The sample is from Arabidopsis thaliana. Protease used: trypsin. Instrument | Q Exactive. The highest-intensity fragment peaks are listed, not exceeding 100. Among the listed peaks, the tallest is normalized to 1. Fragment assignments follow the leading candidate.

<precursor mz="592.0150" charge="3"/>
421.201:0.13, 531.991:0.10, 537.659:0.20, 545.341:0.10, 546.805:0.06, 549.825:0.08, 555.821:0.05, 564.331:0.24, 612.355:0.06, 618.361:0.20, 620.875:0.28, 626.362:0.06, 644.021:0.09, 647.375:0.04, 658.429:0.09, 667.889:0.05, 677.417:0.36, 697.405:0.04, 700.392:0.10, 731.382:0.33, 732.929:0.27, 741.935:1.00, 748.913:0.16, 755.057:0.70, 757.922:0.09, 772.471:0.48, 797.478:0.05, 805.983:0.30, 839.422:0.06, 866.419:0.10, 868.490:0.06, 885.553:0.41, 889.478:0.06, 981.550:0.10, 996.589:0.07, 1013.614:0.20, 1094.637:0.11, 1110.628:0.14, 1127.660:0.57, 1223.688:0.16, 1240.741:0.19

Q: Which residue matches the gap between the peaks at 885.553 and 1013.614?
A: Spacing 128.061 -> glutamine (Q), residue mass 128.059.

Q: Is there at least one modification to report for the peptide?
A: No modifications to list.

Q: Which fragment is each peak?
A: 537.659 y13^3, 545.341 y4, 555.821 y9-NH3^2, 564.331 y9^2, 612.355 y10-NH3^2, 620.875 y10^2, 647.375 b5, 658.429 y5, 677.417 y11^2, 732.929 y12-H2O^2, 741.935 y12^2, 748.913 b12-H2O^2, 757.922 b12^2, 772.471 y6, 797.478 y13-NH3^2, 805.983 y13^2, 885.553 y7, 889.478 b7, 996.589 y8-NH3, 1013.614 y8, 1110.628 y9-NH3, 1127.660 y9, 1240.741 y10

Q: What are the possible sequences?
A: YKELINQLNIRELK (0.99)